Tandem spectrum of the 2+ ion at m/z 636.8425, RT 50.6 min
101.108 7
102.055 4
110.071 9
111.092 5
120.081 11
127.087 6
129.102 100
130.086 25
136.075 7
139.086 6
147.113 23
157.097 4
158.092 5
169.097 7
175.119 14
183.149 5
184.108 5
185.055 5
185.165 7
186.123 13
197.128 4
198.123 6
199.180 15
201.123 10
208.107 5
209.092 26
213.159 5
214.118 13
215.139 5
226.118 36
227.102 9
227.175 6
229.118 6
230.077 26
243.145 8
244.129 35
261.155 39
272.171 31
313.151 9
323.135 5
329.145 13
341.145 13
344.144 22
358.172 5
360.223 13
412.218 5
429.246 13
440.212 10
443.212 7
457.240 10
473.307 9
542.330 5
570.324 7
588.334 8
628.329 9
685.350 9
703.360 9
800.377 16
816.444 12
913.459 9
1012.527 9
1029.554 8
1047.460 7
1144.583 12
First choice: KDNVIDDIVNK (near certain)
Mods: none
Chemical formula: C54H93N15O20
Calculated mass: 1271.6721 Da
Mass error: -1.3 ppm
Share of listed intensity explained: 73%
Bond coverage: 10 of 10
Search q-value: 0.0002
Organism: Brugia malayi
Neutral mass: 1271.670 Da
Order taken from the database: none
Peak labels:
- a1, 101.108
- y1-18, 129.102
- y1-17, 130.086
- y1, 147.113
- internal VI-28, 185.165
- internal NV-28, 186.123
- internal ID-28, 201.123
- internal VI, 213.159
- internal NV, 214.118
- b2-18, 226.118
- b2-17, 227.102
- internal ID, 229.118
- internal DN, 230.077
- y2-18, 243.145
- b2, 244.129
- y2, 261.155
- internal DNV, 329.145
- b3-17, 341.145
- internal IDD, 344.144
- b3, 358.172
- y3, 360.223
- a4, 429.246
- b4-17, 440.212
- internal VIDD, 443.212
- b4, 457.240
- y4, 473.307
- a5, 542.330
- b5, 570.324
- y5, 588.334
- prec-17^2+, 628.329
- b6, 685.350
- y6, 703.360
- b7, 800.377
- y7, 816.444
- b8, 913.459
- b9, 1012.527
- y9, 1029.554
- y10, 1144.583

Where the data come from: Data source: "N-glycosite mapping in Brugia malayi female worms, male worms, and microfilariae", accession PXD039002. Organism: Brugia malayi. Sample conditions: material: microfilariae; time: microfilariae; treatment: PNGase F deglycosylation in 18O water; extract: total tryptic peptides (no enrichment). The peptides result from digestion with trypsin. Setup: Q Exactive, HCD.